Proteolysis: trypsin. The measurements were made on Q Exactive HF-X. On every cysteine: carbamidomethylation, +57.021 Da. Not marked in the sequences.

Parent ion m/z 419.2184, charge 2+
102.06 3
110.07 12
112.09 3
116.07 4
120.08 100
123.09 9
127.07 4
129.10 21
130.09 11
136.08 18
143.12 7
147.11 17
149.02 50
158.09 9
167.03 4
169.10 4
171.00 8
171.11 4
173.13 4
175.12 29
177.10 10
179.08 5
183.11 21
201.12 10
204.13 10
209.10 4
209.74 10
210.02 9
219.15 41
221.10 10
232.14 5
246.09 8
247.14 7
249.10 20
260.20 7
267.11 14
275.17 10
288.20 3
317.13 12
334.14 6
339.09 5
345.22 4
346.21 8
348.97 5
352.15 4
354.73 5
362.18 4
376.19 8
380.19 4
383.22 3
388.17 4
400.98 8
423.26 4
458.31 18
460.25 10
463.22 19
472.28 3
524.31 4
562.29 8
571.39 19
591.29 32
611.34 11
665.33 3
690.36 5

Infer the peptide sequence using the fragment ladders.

Taking the precursor at m/z 419.2184 with its charge of 2+, we get a neutral mass of 836.422 Da.

y ions: C-terminus first, starting mass water plus a proton (19.018):
y1 147.11: +128.09 = K
y2 204.13: +57.02 = G
y3 275.17: +71.04 = A
y4 346.21: +71.04 = A
y5 460.25: +114.04 = N
y6 591.29: +131.04 = M
y7 690.36: +99.07 = V
Interval from the last y ion to the full peptide (MH+): 147.07 = F

Spectrum assigned to FVMNAAGK (calc. 836.421 Da).

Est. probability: 99%
What each peak is:
immonium F	120.08
y1-H2O	129.10
y1-NH3	130.09
y1	147.11
y2	204.13
a2	219.15
b2	247.14
y3	275.17
int. MNA	317.13
y4	346.21
int. MNAA	388.17
y5	460.25
y6	591.29
y7	690.36